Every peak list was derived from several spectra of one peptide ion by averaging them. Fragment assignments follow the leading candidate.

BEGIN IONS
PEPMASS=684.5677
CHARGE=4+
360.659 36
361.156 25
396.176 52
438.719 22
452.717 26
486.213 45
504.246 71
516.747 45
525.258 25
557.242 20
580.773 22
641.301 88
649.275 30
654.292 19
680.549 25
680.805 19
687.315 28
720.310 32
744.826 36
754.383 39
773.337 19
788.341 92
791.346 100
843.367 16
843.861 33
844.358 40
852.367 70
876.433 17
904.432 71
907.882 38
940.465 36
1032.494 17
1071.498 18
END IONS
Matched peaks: b6^2 at 360.659; b6^2 M+1 at 361.156; b7^2 at 396.176; b8^2 at 452.717; b4 at 486.213; y6 at 504.246; b9^2 at 516.747; b10^2 at 580.773; y7 at 641.301; b5 at 649.275; internal PNHYAA at 654.292; y13^2 at 687.315; b6 at 720.310; y14^2 at 744.826; y8 at 754.383; b7-H2O at 773.337; y15^2 at 788.341; b7 at 791.346; y16-H2O^2 at 843.367; y16-NH3^2 at 843.861; y16-NH3^2 M+1 at 844.358; y16^2 at 852.367; a8 at 876.433; b8 at 904.432; y17-NH3^2 at 907.882; y9 at 940.465; b9 at 1032.494; y10 at 1071.498
Best hit: HPNHYAALQQSDNSTMWLHGGAGSR
Match confidence: high
Modifications: none | Formula: C116H171N39O37S | Theoretical neutral mass: 2734.2419 Da | Backbone bonds with an ion: 14 of 24 | Order not fixed by the main ion series: H1-H4, N13-T15, G20-R25

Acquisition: Species of origin: Zea mays. The technique used to fragment the peptides was CID.